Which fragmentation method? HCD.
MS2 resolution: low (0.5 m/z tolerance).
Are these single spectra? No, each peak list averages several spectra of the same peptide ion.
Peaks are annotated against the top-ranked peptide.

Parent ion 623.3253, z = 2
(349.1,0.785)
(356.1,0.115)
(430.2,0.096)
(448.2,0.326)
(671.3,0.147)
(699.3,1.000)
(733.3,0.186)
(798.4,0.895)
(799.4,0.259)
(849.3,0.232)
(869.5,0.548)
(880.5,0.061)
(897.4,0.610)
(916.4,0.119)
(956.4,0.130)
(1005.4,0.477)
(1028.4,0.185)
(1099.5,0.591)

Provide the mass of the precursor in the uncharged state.
1244.636 Da, the result of (m/z minus 1.00728) times 2.

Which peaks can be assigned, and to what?
349.1 (y3 +SDK), 448.2 (y4 +V), 733.3 (y7 +GEV), 699.3 (b6), 798.4 (b7 +V), 897.4 (b8 +V), 1099.5 (b10 +SD), 430.2 (y4-H2O), 880.5 (b8-NH3), 671.3 (a6), 956.4 (a9), 799.4 (b7 isotope)

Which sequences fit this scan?
1. RLENGEVVSDK (prob. 99%)

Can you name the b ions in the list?
b6, b7, b8 and b10.